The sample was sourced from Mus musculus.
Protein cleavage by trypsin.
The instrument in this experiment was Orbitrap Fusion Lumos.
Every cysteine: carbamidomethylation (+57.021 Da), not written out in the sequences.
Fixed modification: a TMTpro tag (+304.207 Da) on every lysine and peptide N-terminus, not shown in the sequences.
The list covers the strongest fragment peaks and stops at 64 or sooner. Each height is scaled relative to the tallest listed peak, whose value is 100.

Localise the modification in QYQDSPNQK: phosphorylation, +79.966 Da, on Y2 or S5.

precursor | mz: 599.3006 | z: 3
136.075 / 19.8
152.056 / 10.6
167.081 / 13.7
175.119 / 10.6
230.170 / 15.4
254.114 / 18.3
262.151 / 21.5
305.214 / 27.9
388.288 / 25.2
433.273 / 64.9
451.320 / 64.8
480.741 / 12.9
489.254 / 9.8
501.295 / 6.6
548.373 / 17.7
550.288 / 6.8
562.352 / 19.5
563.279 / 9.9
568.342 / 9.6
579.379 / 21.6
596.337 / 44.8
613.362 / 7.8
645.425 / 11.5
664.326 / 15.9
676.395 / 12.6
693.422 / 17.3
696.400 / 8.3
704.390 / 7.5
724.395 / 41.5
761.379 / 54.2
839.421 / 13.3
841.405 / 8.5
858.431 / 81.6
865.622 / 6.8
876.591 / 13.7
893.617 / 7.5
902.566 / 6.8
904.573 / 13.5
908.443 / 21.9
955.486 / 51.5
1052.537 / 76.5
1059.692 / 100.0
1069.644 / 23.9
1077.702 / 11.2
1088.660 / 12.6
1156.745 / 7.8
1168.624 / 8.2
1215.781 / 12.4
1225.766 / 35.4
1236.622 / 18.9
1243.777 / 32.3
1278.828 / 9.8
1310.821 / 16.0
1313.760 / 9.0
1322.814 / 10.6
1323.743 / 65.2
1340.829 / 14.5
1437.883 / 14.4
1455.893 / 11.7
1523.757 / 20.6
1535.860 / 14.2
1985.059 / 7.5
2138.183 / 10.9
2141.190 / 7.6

ion(s): b2 at 596.337, b3 at 724.395 and b4 at 839.421 | fits: S5 | does not fit: Y2. Result: site S5, QYQDS(ph)PNQK.

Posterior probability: 0.99
Marked peaks:
immonium Y	136.075
intact tag	305.214
b1	433.273
y1	451.320
y2-NH3	562.352
a2	568.342
y2	579.379
b2	596.337
y3-NH3	676.395
y3	693.422
a3	696.400
b3	724.395
b4	839.421
b5-H3PO4	908.443